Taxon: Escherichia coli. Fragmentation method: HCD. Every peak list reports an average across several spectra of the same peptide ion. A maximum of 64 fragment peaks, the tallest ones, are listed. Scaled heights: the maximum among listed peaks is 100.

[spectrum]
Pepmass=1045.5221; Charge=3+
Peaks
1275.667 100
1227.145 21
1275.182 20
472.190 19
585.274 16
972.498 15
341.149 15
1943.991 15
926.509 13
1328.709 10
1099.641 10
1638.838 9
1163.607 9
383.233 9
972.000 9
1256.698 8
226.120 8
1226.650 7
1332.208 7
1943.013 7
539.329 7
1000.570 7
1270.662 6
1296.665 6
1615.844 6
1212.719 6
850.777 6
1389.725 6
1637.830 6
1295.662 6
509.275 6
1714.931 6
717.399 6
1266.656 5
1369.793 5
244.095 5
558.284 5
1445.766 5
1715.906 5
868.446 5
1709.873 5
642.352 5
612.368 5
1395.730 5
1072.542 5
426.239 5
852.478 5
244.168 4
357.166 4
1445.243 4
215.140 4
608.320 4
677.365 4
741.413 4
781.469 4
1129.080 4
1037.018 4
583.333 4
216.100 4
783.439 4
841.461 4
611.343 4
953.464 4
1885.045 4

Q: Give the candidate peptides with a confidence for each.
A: MPQDLPPVLAEPHAGWVN(+0.98)ALEQEWLHR
Conf.: very strong

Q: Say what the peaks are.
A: {"1275.667": "y22++", "1227.145": "y21++", "472.190": "b4", "585.274": "b5", "972.498": "y16++", "341.149": "internal-PQD", "1943.991": "y16", "1638.838": "y13", "1163.607": "y9-H2O", "226.120": "internal-PQ", "1332.208": "y23++", "1270.662": "b12-H2O", "1296.665": "y10", "1389.725": "y24++", "1266.656": "y22-H2O++", "244.095": "internal-QD", "1445.766": "y25-NH3++ isotope", "868.446": "y6", "1709.873": "y14", "1395.730": "y11", "1072.542": "y18++", "357.166": "b3", "1445.243": "y25-NH3++", "1129.080": "y19++", "1037.018": "y17++", "216.100": "internal-QD-CO", "611.343": "y4"}

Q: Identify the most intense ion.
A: For m/z 1275.667, the assignment is y22++: the last 22 residues (PPVLAEPHAGWVNALEQEWLHR), charge 2+.

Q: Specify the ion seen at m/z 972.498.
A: The m/z 972.498 peak is y16++, meaning the last 16 residues (PHAGWVNALEQEWLHR), charge 2+.